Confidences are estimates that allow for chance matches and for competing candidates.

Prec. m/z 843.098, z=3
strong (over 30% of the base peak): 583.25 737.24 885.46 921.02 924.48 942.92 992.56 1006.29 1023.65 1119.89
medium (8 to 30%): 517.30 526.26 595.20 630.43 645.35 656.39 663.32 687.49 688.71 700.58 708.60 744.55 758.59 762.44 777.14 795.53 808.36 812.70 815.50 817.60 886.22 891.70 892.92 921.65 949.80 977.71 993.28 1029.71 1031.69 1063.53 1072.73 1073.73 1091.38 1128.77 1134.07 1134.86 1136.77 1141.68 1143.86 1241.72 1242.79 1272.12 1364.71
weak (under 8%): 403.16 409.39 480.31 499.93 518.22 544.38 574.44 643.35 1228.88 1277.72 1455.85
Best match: VEESVVNQGWITLQE[+57.0215]AGINLDR
P(correct): 0.70
Runners-up: anything else (0.30)
Measured neutral mass: 2526.272 Da
Peak annotations:
  403.16 y3
  517.30 y4
  630.43 y5
  687.49 y6
  758.59 y7
  1072.73 y9
  700.58 y12^2
  942.92 y16^2
  992.56 y17^2
  544.38 b5
  643.35 b6
  1128.77 b10
  1241.72 b11
  1455.85 b13
  921.02 b16^2
  949.80 b17^2
  1006.29 b18^2
  1063.53 b19^2
  1119.89 b20^2
  526.26 b5-H2O
  924.48 b9-H2O
  885.46 b8 or b15^2
  518.22 y4+i
  1073.73 y9+i
  1242.79 b11+i

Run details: Sample source (organism): Homo sapiens. Sample details: strain: MDA-MB-231; material: cells; extract: avidin pulldown of biotinylated proteins. The proteins had been digested by trypsin. Mass spectrometer used: LTQ Orbitrap Velos. Expect fragment mass errors of up to 0.5 m/z.